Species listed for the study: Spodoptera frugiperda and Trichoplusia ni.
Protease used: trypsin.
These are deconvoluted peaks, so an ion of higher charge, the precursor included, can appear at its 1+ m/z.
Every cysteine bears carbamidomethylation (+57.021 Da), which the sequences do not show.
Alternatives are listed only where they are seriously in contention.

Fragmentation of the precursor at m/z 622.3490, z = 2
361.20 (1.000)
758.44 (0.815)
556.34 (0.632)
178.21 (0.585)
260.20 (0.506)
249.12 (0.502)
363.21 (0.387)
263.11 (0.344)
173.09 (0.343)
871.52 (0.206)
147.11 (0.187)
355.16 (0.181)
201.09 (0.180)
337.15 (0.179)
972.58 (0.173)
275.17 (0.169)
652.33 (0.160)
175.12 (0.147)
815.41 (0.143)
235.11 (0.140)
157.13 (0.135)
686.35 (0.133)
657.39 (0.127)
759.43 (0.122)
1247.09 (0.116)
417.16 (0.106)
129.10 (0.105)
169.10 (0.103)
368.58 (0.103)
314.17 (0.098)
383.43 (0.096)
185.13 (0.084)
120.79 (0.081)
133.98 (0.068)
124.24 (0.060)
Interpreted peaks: 129.10 y(1)-H2O | 147.11 y(1) | 173.09 a(2) | 201.09 b(2) | 275.17 y(2) | 355.16 b(4)-H2O | 556.34 y(5) | 657.39 y(6) | 758.44 y(7) | 871.52 y(8) | 972.58 y(9)
Call: EAATLTTPAIQK
Match confidence: high, 99%
Modified residues: none | Mass error: +1.2 ppm | Share of listed intensity explained: 37% | Organism: Trichoplusia ni